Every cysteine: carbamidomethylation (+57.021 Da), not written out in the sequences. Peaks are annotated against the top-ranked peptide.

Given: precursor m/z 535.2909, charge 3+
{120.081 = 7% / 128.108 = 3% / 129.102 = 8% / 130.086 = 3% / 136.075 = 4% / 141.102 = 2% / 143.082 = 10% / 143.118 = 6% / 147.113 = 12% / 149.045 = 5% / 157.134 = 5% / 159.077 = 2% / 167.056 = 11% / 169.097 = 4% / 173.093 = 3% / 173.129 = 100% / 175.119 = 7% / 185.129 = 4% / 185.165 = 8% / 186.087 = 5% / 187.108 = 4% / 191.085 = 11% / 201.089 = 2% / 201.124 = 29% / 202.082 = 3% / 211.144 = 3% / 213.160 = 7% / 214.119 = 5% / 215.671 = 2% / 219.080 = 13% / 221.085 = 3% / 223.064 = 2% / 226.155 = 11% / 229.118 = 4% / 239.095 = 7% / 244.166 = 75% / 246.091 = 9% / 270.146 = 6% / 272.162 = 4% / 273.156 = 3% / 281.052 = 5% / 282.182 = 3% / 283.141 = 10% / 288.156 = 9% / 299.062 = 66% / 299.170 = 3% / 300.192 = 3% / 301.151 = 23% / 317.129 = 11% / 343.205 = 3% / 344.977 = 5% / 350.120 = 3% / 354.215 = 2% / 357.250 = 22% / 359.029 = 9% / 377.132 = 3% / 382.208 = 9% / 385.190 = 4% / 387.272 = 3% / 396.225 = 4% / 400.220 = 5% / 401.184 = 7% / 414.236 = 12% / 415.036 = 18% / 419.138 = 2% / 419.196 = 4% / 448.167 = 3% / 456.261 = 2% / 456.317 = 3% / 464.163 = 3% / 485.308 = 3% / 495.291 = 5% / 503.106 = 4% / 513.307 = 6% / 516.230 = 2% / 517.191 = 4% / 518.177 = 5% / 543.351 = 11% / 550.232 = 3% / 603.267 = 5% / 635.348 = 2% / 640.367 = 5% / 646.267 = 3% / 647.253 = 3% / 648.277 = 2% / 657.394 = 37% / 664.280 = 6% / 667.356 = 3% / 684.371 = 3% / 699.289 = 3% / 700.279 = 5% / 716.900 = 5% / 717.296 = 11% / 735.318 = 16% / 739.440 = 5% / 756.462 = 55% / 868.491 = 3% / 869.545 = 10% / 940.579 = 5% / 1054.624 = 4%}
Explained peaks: y1 147.11, y2 244.17, y3 357.25, y4 456.32, y5 543.35, y6 657.39, y7 756.46, y8 869.55, y9 940.58, y10 1054.62, b2 201.12, b3 288.16, b4 419.20, b5 550.23, b6 664.28, b7 735.32, y1-H2O 129.10, y1-NH3 130.09, y2-H2O 226.16, y6-NH3 640.37, y7-NH3 739.44, b3-H2O 270.15, b4-H2O 401.18, b6-H2O 646.27, b6-NH3 647.25, a2 173.13, AI-CO internal 157.13, SV-H2O internal 169.10, AI internal 185.13, IV-CO internal 185.17, NA internal 186.09, SV internal 187.11, SM-CO internal 191.09, NS internal 202.08, LP internal 211.14, IV internal 213.16, VN internal 214.12, SM internal 219.08, MN internal 246.09, SVL-H2O internal 282.18, VNS-H2O internal 283.14, NAI internal 299.17, SVL internal 300.19, VNS internal 301.15, MNA internal 317.13, SMM internal 350.12, MMN internal 377.13, VNSV internal 400.22, IVNS internal 414.24, MMNA internal 448.17, SMMN internal 464.16
Assignment: SLSMMNAIVNSVLPK [confident]
Precursor error: +2.2 ppm
Intensity explained: 68%
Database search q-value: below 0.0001
Protein: Adrenodoxin reductase (FRAAL2849, Q0RLW0)
Position in protein: 178-192
Protein's organism: Frankia alni
Neutral mass: 1602.851 Da

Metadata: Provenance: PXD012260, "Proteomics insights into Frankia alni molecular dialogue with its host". The analysed material came from Frankia alni ACN14a. The sample: strain: ACN14a. Protein cleavage by trypsin. Tandem mass spectra were obtained on Q Exactive.